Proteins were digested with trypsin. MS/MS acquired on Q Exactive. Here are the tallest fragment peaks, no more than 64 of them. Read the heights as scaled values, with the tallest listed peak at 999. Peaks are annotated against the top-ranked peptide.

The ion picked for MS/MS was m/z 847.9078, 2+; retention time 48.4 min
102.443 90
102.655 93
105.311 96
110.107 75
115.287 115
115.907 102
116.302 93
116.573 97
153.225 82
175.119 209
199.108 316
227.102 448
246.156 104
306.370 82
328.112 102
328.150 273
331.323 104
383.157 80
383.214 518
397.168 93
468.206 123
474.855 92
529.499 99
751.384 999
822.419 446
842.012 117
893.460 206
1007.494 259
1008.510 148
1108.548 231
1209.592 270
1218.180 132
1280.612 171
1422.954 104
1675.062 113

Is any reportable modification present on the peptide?
The answer is no.

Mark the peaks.
175.119  y(1) +R
246.156  y(2) +A
383.214  y(3) +H
751.384  y(7)
822.419  y(8) +A
893.460  y(9) +A
1007.494  y(10) +N
1108.548  y(11) +T
1209.592  y(12) +T
227.102  b(2) +PE
328.150  b(3) +T
397.168  b(4)-H2O
468.206  b(5)-H2O
199.108  a(2)

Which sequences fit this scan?
PETSATTNAAPGVDHAR (almost certain)

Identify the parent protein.
Protein tex (tex, A0ABR4RHD6), residues 11 to 27.

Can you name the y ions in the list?
y1, y2, y3, y7, y8, y9, y10, y11 and y12.

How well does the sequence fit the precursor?
The calculated m/z equals 847.9083; accordingly, the error equals -0.5 ppm.

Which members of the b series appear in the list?
b2 and b3.